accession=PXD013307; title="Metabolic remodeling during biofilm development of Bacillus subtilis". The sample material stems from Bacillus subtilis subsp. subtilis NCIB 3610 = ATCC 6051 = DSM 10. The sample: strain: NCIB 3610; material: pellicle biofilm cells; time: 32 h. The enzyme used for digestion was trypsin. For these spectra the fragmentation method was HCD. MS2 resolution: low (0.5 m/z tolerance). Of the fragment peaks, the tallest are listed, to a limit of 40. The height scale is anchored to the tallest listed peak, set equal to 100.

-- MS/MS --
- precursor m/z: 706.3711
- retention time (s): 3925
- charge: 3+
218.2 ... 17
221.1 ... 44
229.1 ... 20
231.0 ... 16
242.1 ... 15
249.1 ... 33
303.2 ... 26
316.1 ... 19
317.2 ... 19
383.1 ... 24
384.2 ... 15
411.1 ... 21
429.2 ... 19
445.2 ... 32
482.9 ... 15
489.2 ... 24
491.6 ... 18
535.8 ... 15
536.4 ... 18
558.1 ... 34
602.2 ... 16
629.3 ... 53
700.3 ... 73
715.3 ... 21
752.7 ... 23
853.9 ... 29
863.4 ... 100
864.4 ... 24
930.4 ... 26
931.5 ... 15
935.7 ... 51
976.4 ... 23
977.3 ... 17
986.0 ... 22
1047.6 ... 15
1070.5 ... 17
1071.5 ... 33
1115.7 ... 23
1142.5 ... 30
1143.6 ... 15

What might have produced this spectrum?
1. FTYSDLEFALSQLIADRK (high, 99%)

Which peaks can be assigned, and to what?
700.3 prec-H2O+++
221.1 a2
558.1 y10++
249.1 b2
853.9 y15++
303.2 y2
930.4 y8
489.2 y4
752.7 y13++
986.0 b17++ or y17++
715.3 y6
231.0 b2-H2O
602.2 y5
931.5 y8 isotope

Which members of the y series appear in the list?
y2, y4, y5, y6, y8, y10, y13 and y15.

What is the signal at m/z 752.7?
The peak at m/z 752.7 is assigned to y13++, which represents the last 13 residues (LEFALSQLIADRK), charge 2+.